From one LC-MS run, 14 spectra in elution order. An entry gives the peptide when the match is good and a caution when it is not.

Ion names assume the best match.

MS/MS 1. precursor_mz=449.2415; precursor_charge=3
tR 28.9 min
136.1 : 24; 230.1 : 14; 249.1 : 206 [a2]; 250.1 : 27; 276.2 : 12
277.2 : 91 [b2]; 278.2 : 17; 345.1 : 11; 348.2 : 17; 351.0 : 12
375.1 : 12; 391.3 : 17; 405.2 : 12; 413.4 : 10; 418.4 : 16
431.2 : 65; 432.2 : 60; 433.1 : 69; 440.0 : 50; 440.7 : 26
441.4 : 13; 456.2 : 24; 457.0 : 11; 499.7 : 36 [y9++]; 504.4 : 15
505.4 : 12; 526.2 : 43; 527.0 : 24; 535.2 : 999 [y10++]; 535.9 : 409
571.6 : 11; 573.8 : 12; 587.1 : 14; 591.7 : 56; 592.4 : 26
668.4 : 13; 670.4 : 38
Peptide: YIASHQN[+0.9840]LTVAK - 50%; else YIASHQ[+0.9840]NLTVAK - 45%
Protein match: LPXTG-motif cell wall anchor domain-containing protein/fimbrial isopeptide formation D2 domain-containing protein (SAMN02745229_01516, A0A1M5YIL5)

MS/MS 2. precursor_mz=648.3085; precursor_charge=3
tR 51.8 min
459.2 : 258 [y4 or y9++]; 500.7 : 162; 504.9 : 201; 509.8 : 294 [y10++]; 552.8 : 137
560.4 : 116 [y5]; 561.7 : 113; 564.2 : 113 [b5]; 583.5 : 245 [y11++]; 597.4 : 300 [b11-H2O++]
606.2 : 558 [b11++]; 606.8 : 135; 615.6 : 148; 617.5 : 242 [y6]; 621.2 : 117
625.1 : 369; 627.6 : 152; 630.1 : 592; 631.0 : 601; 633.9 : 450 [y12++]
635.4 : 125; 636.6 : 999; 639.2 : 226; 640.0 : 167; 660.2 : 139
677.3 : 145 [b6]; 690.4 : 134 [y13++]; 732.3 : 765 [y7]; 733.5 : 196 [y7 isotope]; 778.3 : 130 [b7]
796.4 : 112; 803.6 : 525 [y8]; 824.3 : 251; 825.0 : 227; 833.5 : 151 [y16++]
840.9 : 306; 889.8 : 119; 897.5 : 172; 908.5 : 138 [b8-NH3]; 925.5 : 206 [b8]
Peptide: YNN[+0.9840]GNLTFTNAN[+0.9840]GTNVVK - 80%; else YNNGN[+0.9840]LTFTNAN[+0.9840]GTNVVK - 10%; else YN[+0.9840]NGNLTFTNAN[+0.9840]GTNVVK - 5%
Protein match: LPXTG-motif cell wall anchor domain-containing protein (SAMN02745229_01515, A0A1M5YIK5)

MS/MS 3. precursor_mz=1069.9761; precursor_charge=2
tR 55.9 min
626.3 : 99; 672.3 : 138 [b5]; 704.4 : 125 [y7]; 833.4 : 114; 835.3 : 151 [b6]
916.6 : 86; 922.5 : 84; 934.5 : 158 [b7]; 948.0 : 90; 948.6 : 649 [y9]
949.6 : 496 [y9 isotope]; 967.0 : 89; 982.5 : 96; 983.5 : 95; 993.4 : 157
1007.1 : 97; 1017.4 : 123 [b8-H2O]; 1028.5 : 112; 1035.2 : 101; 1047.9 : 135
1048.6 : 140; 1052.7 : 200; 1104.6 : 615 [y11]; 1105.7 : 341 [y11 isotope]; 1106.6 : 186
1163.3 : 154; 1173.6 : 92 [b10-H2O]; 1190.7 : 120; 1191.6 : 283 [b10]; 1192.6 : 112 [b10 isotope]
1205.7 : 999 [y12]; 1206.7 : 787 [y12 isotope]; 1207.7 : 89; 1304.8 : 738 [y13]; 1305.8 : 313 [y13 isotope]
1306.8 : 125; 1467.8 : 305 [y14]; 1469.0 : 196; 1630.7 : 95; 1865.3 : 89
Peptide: YDN[+0.9840]DYYVTGVN[+0.9840]ESNATALK - 90%
Theoretical neutral mass: 2137.9328 Da
Mass error: +2.3 ppm
Protein match: LPXTG-motif cell wall anchor domain-containing protein/fimbrial isopeptide formation D2 domain-containing protein (SAMN02745229_01516, A0A1M5YIL5)
Residues the ladder does not order: Y1-Y5, G9-V10, N11-E12, S13-K19

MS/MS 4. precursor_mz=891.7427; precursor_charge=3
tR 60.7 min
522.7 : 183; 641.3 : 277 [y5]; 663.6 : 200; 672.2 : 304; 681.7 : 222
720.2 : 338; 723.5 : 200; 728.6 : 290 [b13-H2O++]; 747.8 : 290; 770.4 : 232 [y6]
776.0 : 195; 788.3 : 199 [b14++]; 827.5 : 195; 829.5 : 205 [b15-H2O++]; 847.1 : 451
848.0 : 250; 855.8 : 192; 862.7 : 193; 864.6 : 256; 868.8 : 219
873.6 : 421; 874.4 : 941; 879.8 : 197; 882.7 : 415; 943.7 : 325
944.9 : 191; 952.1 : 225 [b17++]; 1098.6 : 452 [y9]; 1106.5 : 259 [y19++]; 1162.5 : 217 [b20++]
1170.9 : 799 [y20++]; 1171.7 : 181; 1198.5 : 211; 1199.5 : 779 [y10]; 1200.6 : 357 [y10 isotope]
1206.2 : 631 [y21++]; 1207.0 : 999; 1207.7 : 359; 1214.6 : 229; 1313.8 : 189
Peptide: FNAEDNGYHVNVITTNLEEYDSK selected as M+1 - 75%; else FNAEDN[+0.9840]GYHVNVITTNLEEYDSK - 10%
Protein match: Raffinose/stachyose/melibiose transport system substrate-binding protein (SAMN02745229_02841, A0A1M5ZZ36)

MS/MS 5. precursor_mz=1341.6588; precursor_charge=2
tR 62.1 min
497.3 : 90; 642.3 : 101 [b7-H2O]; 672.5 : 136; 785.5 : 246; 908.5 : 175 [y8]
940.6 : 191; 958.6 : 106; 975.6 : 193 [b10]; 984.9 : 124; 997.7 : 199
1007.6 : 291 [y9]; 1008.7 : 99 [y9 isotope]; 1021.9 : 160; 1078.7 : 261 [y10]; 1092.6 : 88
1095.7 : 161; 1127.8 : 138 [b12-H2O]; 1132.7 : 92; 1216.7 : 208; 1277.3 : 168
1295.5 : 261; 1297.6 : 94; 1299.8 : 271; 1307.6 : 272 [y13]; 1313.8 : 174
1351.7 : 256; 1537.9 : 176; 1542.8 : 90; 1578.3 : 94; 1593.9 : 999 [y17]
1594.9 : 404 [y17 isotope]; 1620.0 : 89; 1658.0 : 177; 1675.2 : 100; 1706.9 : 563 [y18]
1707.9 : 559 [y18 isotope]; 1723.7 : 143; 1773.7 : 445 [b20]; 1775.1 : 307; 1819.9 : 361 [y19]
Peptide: ALSETSATTIIGGGDSAAAVNQLGYADK selected as M+1 - 60%

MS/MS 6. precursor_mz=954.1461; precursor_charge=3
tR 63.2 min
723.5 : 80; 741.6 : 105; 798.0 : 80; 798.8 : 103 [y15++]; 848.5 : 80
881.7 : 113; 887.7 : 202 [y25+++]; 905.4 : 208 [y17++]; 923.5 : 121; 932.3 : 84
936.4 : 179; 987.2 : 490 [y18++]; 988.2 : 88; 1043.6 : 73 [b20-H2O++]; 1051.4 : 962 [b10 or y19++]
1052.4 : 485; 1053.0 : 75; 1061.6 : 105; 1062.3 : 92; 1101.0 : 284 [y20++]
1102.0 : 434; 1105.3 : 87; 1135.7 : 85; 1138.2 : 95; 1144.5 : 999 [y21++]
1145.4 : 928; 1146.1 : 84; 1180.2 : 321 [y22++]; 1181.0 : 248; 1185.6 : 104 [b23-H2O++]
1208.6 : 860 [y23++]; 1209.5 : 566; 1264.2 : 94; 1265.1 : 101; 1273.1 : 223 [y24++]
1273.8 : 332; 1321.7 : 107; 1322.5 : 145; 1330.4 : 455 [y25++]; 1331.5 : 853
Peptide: SLDEGASVEYDVIQ[+0.9840]GEKGPQAVNVNKL - 25%; else SLDEGASVEYDVIQGEKGPQAVN[+0.9840]VNKL - 20%; else SLDEGASVEYDVIQGEKGPQ[+0.9840]AVNVNKL - 20%; else SLDEGASVEYDVIQGEKGPQAVNVN[+0.9840]KL - 15%
Protein match: Cold shock protein (Beta-ribbon, CspA family) (SAMN02745229_03043, A0A1M6AVD0)

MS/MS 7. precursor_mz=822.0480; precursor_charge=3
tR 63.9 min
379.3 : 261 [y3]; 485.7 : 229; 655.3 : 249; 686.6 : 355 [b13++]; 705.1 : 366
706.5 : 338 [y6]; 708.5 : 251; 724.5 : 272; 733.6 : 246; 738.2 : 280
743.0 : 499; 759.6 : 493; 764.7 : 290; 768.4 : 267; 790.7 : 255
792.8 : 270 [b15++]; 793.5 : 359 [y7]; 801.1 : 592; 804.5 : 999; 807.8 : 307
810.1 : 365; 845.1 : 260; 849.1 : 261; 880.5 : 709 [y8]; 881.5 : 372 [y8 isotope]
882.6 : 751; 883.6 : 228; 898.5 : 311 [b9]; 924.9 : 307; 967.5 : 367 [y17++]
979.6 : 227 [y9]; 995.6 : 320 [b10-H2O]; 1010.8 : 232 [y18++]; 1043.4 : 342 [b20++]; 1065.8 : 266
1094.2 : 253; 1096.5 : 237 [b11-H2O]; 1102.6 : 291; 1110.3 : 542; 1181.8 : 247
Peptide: AAATESFGYN[+0.9840]TEEIVSSDIVGM[+15.9949]R - 75%; else AAATESFGYNTEEIVSSDIVGM[+15.9949]R selected as M+1 - 5%

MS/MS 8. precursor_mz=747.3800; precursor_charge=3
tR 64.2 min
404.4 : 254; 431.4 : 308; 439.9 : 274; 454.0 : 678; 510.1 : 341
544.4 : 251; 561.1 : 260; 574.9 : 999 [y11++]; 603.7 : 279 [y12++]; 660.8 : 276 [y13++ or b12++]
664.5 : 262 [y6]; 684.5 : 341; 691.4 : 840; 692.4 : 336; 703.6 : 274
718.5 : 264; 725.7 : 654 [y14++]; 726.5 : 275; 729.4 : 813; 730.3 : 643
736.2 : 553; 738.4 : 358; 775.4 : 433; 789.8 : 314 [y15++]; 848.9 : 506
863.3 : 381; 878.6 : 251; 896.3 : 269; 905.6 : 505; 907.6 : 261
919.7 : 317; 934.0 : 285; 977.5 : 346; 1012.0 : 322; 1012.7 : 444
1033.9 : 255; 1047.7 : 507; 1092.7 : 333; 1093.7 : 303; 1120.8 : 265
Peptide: ELSAFIEEDGKTLAALSADMK selected as M+1 - 30%

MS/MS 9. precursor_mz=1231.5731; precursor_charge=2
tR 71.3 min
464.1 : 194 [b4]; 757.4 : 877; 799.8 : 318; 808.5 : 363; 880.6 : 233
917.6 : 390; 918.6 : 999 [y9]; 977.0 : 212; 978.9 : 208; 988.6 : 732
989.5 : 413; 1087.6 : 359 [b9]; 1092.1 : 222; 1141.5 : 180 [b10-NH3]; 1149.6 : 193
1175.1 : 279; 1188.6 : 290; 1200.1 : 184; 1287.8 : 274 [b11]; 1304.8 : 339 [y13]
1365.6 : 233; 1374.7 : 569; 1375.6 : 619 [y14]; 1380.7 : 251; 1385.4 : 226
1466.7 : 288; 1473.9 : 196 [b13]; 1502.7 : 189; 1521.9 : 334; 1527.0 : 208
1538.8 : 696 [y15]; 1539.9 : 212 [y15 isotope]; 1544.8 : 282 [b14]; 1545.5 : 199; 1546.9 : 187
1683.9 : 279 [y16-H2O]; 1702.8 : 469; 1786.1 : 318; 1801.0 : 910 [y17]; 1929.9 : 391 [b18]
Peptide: YNADVVVYYAEDAAGN[+0.9840]NVTDAVK - 45%; else YNADVVVYYAEDAAGNN[+0.9840]VTDAVK - 45%
Protein match: LPXTG-motif cell wall anchor domain-containing protein/fimbrial isopeptide formation D2 domain-containing protein (SAMN02745229_01516, A0A1M5YIL5)

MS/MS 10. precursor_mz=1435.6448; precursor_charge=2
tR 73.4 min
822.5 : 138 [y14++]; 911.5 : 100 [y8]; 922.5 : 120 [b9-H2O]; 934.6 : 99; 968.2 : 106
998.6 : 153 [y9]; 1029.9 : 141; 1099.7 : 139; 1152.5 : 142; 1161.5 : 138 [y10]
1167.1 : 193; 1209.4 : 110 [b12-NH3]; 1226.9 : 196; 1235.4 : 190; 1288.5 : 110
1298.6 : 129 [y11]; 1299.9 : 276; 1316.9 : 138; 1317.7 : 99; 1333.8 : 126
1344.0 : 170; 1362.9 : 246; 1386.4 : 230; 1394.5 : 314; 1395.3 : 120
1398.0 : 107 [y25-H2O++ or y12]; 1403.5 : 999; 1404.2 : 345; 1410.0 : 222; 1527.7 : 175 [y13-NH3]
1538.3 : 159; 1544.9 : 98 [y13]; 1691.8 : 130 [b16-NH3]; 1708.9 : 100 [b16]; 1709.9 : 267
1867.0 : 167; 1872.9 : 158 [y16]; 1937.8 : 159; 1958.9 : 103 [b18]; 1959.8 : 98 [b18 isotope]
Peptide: GYGFISDEAGNDVFVHYSGLNM[+15.9949]EGFK selected as M+1 - 85%
Theoretical neutral mass: 2868.2701 Da
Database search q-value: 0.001
Protein match: Cold shock protein (Beta-ribbon, CspA family) (SAMN02745229_03043, A0A1M6AVD0)
Residues the ladder does not order: G1-G10, N11-D12, F14-V15, G19-K26

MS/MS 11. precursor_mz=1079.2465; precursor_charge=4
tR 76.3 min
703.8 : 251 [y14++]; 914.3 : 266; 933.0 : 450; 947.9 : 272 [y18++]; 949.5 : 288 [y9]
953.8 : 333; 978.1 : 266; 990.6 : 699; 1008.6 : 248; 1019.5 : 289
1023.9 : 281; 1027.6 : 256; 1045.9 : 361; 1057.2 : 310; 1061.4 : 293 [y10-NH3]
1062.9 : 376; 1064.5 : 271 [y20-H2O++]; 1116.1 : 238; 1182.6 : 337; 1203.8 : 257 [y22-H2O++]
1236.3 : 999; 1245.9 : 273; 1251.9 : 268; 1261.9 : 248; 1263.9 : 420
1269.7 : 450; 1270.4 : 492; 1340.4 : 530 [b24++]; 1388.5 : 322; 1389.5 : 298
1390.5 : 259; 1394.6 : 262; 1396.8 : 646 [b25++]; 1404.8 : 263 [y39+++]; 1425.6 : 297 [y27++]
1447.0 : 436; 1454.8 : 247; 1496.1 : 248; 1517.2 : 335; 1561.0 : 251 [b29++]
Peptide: TIGQDINSDYEQVALANGYDHNFIIDGGVDEVGNATGQM[+15.9949]R selected as M+1 - 35%; else TIGQDINSDYEQVALAN[+0.9840]GYDHNFIIDGGVDEVGNATGQM[+15.9949]R - 30%; else SNNGYYTYDSSAPNTPGSAVTLSDADKNALYDVYHKADTK - 5%; else TIGQDIN[+0.9840]SDYEQVALANGYDHNFIIDGGVDEVGNATGQM[+15.9949]R - 5%

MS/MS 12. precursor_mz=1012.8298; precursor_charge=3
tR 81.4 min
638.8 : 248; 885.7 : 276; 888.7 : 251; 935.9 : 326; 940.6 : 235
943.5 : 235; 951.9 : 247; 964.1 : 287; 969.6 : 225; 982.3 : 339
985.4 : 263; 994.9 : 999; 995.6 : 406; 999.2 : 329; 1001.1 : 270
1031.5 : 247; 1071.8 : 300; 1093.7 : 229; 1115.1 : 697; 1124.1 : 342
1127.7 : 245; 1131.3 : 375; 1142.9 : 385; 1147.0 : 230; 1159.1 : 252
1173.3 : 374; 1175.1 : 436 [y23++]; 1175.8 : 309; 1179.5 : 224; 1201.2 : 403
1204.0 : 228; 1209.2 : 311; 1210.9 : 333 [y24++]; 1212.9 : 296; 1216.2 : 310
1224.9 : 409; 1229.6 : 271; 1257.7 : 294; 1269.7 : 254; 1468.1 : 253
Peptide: VATDETASITEGMVVN[+0.9840]GDIQTTGSLDLIGK - 20%; else VATDETASITEGMVVNGDIQ[+0.9840]TTGSLDLIGK - 5%

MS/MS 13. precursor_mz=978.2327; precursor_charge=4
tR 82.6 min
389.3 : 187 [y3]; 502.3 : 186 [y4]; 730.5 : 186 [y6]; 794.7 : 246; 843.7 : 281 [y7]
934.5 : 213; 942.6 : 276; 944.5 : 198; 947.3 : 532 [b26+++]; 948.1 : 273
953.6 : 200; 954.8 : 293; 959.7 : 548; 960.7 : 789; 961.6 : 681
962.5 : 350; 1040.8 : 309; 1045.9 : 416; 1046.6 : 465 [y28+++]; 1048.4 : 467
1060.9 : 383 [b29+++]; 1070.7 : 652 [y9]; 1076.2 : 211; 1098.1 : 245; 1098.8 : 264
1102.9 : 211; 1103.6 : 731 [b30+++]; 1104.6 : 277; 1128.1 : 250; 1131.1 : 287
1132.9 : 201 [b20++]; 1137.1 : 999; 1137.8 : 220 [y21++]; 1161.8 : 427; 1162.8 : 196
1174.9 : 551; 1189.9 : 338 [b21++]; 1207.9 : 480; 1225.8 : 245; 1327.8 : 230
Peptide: LSEEDPTFQVHTNHETGQTIIAGM[+15.9949]GEVQLEVIVDR selected as M+1 - 85%
Theoretical neutral mass: 3907.8898 Da
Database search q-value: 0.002
Protein match: Elongation factor G (fusA, A0A1M5ZRX4)
Residues the ladder does not order: L1-T7, F8-H14, E15-I20, A22-E26, V27-Q28, V33-R35

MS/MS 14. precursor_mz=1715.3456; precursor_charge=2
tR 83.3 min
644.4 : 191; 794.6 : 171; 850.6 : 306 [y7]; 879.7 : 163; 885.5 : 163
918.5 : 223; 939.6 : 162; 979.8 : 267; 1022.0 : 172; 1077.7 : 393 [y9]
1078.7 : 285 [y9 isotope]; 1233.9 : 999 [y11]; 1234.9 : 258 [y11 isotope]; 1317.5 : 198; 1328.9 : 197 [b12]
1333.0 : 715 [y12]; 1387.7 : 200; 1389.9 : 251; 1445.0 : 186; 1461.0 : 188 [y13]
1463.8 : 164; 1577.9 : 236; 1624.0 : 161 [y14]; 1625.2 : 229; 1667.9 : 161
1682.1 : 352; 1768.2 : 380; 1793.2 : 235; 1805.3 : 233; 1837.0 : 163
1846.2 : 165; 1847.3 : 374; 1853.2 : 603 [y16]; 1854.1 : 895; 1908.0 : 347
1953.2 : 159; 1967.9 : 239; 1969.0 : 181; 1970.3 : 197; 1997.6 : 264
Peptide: LIMNSDAVSYYATFDNYQVGVVQANYIIEK selected as M+1 - 85%
Theoretical neutral mass: 3427.6646 Da
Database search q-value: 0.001
Protein match: Putative multiple sugar transport system substrate-binding protein (SAMN02745229_00831, A0A1M5V1I0)
Residues the ladder does not order: L1-A12, T13-F14, D15-N16, G20-V21, V22-Q23, A24-K30

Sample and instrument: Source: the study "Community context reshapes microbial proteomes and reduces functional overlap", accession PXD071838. Seven gut bacterial species were grown in YCFA medium with wheat straw fiber or fructose as single cultures, pairwise cultures and four-member consortia to test how community partners reshape each species' proteome. Cell pellets and culture supernatants were profiled by GeLC-MS/MS or fractionated shotgun proteomics. Pellets sonicated, supernatant proteins enriched with StrataClean beads; SDS-PAGE lanes cut and in-gel digested (pairwise pellets: S-Trap plus basic pH RP fractionation). C18 nanoLC 100 min gradient, CID on LTQ Orbitrap, Orbitrap Velos Pro or Orbitrap Elite. Protein digestion was performed with trypsin. Fragmentation = CID. Fragment tolerance: 0.5 m/z.